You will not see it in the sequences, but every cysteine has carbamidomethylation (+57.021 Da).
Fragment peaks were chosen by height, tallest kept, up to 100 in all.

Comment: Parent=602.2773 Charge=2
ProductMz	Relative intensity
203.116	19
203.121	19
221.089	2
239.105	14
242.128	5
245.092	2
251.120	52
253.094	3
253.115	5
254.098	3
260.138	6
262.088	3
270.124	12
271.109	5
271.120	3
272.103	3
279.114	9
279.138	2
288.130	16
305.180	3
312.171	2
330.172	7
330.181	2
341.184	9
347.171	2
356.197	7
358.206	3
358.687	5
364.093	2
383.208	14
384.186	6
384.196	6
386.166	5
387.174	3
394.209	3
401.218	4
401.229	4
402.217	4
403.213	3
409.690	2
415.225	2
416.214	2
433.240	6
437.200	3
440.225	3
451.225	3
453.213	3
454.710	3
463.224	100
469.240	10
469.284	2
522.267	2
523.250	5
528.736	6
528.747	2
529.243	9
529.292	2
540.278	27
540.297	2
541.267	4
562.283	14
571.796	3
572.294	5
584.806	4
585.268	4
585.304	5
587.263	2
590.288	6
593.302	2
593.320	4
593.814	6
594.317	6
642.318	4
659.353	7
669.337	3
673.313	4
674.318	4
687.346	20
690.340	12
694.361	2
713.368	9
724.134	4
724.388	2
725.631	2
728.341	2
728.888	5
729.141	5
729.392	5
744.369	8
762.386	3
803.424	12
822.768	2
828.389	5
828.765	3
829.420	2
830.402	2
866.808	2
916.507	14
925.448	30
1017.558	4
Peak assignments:
- y2 +GY, 239.11
- y3 +F, 386.17
- y5 +QA, 585.27
- y6 +K, 713.37
- y7 +D, 828.39
- y8 +P, 925.45
- y8²⁺, 463.22
- y9²⁺ +M, 528.75
- b2 +FM, 279.11
- b7²⁺, 409.69
- y8-NH3²⁺, 454.71
- a2, 251.12
- PDK internal, 341.18
- QAF internal, 347.17
- PDKQ internal, 469.24
- PDKQA internal, 540.28
- PDKQAF internal, 687.35
Ranked matches:
- FMPDKQAFGY	99%
Modifications: none
Chemical formula: C57H78N12O15S
Mass error: -2.5 ppm
Bond coverage: 7 of 9
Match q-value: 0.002
Source protein: photosystem I (psaB, D9IXI4)
Neutral mass: 1202.540 Da
Stretches of unproven order: Q6-A7, G9-Y10

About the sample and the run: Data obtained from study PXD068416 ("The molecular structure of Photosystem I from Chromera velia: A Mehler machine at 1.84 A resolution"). Sample species: Chromera velia. Conditions of this sample: extract: in-gel tryptic digest. Digestion: trypsin. The instrument used was timsTOF SCP.